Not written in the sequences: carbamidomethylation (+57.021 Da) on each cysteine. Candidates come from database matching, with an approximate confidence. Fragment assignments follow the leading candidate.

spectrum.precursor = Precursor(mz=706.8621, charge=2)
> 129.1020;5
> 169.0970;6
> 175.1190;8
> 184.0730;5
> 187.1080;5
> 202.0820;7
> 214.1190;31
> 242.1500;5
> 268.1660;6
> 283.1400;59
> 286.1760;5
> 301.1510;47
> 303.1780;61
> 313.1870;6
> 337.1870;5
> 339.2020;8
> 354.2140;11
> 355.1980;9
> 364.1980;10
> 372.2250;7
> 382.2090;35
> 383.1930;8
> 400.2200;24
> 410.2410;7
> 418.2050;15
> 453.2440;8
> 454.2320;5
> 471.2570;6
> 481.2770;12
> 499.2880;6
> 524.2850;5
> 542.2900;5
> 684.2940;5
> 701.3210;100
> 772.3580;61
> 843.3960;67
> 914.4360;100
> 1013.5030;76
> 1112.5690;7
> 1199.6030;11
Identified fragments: 701.3210 (y6), 914.4360 (y9), 1013.5030 (y10), 843.3960 (y8), 303.1780 (y2), 772.3580 (y7), 283.1400 (b3-H2O), 301.1510 (b3), 382.2090 (b4-H2O), 214.1190 (b2), 400.2200 (b4), 418.2050 (y3), 481.2770 (b5-H2O), 1199.6030 (y12), 175.1190 (y1), 383.1930 (b4-NH3), 202.0820 (internal NS), 1112.5690 (y11), 372.2250 (a4), 169.0970 (internal AP), 313.1870 (internal VAAA), 268.1660 (internal SVV-H2O), 499.2880 (b5), 684.2940 (y6-NH3), 187.1080 (internal SV), 286.1760 (internal SVV), 242.1500 (internal VAA), 184.0730 (internal NS-H2O)
Rank 1: VNSVVAAAPADDQR - confident
Elemental formula: C58H97N19O22; Calculated mass: 1411.7056 Da; Explained intensity: 90%; Backbone bonds with an ion: 10 of 13; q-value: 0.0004; Protein: Periplasmic chaperone PpiD (C7S16_1043, A0AAW9CT70); Position in protein: 586-599; Organism: Burkholderia thailandensis; Order taken from the database: V1-N2, P9-D11

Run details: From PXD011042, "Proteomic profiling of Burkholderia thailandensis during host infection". Species listed for the study: Homo sapiens and Burkholderia thailandensis. Sample details: extract: total lysate (input); fraction: gel band 10. Enzyme used for proteolysis: trypsin. Note that the instrument was Q Exactive.